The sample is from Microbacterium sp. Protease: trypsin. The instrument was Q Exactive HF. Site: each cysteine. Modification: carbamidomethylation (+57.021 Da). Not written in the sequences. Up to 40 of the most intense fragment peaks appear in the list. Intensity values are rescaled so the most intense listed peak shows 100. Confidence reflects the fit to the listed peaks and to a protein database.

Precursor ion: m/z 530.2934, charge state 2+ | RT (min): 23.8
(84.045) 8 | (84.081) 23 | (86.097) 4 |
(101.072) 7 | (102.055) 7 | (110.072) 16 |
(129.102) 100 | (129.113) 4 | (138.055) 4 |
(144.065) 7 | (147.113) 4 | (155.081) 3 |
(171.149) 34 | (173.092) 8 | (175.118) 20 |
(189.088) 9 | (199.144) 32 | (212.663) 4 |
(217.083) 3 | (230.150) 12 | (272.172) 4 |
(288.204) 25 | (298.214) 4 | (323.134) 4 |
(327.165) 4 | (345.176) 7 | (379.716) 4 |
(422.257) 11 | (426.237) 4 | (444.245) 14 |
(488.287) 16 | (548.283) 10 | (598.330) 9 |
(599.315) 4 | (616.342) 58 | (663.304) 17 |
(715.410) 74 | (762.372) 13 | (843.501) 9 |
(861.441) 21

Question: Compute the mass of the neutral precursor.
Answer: Computed: 1058.572 Da. Method: (m/z − 1.00728) × 2.

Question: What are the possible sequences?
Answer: VVVVDQGSTR, 99%

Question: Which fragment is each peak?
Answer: 84.045 Q-NH3 immonium | 101.072 Q immonium | 129.113 R immonium | 171.149 a2 | 175.118 y1 | 199.144 b2 | 298.214 b3 | 548.283 y5 | 663.304 y6 | 762.372 y7 | 861.441 y8

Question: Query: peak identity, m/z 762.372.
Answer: You are looking at y7 at m/z 762.372, which corresponds to the last 7 residues (VDQGSTR), charge 1+.

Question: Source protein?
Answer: Glycosyltransferase (PWF71_10735, A0AAJ5SK02, Microbacterium maritypicum), residues 185 to 194 (shared; other genes: 1).

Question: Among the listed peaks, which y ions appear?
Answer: y1, y5, y6, y7 and y8.

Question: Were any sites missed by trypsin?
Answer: No, none.